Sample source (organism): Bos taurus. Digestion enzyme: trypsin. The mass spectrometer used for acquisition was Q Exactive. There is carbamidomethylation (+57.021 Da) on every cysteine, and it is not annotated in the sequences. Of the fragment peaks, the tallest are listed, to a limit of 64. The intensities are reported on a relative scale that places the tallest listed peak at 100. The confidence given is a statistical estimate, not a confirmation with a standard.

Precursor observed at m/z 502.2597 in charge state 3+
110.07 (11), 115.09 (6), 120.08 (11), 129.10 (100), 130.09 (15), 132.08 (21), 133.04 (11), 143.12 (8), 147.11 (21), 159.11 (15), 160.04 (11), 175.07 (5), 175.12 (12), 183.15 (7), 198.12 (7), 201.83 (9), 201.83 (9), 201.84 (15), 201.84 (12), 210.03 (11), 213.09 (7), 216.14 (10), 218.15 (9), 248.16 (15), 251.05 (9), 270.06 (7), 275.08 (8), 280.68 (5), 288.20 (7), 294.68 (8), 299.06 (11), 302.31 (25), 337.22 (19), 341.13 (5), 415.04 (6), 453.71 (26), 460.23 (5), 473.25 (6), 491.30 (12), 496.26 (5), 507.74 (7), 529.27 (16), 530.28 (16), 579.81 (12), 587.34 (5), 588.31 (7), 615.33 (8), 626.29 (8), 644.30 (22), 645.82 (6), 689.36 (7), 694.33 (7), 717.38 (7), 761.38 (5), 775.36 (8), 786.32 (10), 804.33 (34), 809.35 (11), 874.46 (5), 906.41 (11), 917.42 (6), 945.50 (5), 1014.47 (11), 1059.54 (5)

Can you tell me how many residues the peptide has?
Length: 13 residues.

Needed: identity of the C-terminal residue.
Residue: lysine (K).

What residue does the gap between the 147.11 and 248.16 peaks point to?
The separation is 101.05, consistent with threonine (T) at residue mass 101.05.

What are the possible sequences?
1) SKKFPLCDGSHTK (very high, 99%)

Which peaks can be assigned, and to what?
147.11 (y1); 248.16 (y2); 529.27 (y5); 644.30 (y6); 804.33 (y7); 917.42 (y8); 1014.47 (y9); 507.74 (y9^2); 216.14 (b2); 491.30 (b4); 294.68 (b5^2); 129.10 (y1-H2O); 130.09 (y1-NH3); 626.29 (y6-H2O); 786.32 (y7-H2O); 198.12 (b2-H2O); 496.26 (prec-H2O^3); 110.07 (immonium H); 120.08 (immonium F); 133.04 (immonium C(cam))

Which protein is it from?
CDGSH iron-sulfur domain-containing protein 1 (CISD1, Q3ZBU2), residues 75 to 87.

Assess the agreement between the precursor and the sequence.
Calculated m/z 502.2574 implies an error of +4.6 ppm.

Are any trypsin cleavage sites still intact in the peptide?
Yes, 2: after K2 and K3.

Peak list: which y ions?
y1, y2, y5, y6, y7, y8 and y9.